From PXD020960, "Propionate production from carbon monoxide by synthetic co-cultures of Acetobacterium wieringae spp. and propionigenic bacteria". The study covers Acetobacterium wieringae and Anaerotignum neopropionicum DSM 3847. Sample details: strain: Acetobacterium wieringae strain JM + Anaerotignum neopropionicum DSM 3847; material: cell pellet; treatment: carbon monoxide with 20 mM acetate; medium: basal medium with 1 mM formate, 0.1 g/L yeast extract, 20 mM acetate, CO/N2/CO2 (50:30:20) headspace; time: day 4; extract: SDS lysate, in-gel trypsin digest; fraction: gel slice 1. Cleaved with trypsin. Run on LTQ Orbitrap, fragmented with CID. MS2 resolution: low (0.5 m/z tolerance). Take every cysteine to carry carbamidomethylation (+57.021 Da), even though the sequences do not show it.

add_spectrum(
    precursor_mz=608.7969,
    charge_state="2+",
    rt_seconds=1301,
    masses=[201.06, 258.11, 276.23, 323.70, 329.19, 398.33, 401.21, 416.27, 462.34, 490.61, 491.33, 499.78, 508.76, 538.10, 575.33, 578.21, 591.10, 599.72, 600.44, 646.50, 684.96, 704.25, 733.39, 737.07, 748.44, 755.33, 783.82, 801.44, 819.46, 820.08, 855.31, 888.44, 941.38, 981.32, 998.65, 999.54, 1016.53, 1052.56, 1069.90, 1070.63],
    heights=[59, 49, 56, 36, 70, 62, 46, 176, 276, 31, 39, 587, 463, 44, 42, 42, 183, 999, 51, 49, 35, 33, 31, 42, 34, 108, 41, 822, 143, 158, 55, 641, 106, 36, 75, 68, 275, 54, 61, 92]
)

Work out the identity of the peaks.
276.23  y2
462.34  y3
575.33  y4
704.25  y5
801.44  y6
401.21  y6(2+)
888.44  y7
1016.53  y8
508.76  y8(2+)
201.06  b2
329.19  b3
416.27  b4
755.33  b7
941.38  b8
1070.63  b9
258.11  y2-H2O
998.65  y8-H2O
499.78  y8-H2O(2+)
398.33  b4-H2O
1052.56  b9-H2O
599.72  parent-H2O(2+)

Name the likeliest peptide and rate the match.
AEQSPEIWEK (prob. 99%)

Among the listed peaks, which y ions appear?
y2, y3, y4, y5, y6, y7 and y8.